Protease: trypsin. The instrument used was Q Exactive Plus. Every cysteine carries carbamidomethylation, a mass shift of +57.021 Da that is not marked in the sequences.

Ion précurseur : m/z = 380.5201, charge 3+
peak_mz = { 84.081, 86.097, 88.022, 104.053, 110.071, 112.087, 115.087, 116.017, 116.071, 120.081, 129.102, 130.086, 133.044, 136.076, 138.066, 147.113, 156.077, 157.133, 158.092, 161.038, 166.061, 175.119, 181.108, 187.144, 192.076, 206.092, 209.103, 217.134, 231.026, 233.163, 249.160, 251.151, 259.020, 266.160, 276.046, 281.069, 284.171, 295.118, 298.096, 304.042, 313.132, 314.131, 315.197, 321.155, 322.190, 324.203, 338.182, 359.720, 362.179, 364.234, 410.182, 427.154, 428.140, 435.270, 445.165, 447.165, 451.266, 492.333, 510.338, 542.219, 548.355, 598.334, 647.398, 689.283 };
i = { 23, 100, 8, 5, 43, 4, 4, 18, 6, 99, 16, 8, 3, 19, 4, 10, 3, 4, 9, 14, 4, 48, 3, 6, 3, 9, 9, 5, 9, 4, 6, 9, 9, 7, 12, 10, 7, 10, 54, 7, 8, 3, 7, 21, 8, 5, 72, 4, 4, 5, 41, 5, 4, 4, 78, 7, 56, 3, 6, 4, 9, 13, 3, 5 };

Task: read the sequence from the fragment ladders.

The 3+ precursor ion, m/z 380.5201, has neutral mass 1138.538 Da.

Start at 19.018 (water plus a proton) and follow the y series from the C-terminus:
y1 175.119: +156.101 = R
y2 338.182: +163.063 = Y
y3 451.266: +113.084 = L/I
y4 598.334: +147.068 = F
Going from the last y ion to the whole peptide (MH+): 541.21 = a gap, not read here

The b ladder begins at 1.007 (a proton) and is read from the N-terminus:
b2 298.096: +297.089 = a gap that fits C(+57.02) + H (order open)
b3 445.165: +147.069 = F
b4 542.219: +97.054 = P
b5 689.283: +147.064 = F
What is left from the last b ion to MH+ less water: 432.25 = a gap, not read here

From these steps alone: (297.089 Da)FPFLYR. L stands for leucine or isoleucine, which have the same mass.

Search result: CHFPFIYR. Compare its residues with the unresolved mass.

C(cam)H accounts for the 297.089 gap (calc. 297.090).
The whole peptide comes to 1138.538 Da, against 1138.538 measured.

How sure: confident, 99%
Assigned peaks: 86.097 immonium L/I, 110.071 immonium H, 112.087 immonium R-NH3, 120.081 immonium F, 133.044 a1, 136.076 immonium Y, 158.092 y1-NH3, 175.119 y1, 298.096 b2, 321.155 y2-NH3, 338.182 y2, 427.154 b3-H2O, 445.165 b3, 451.266 y3, 542.219 b4, 598.334 y4, 689.283 b5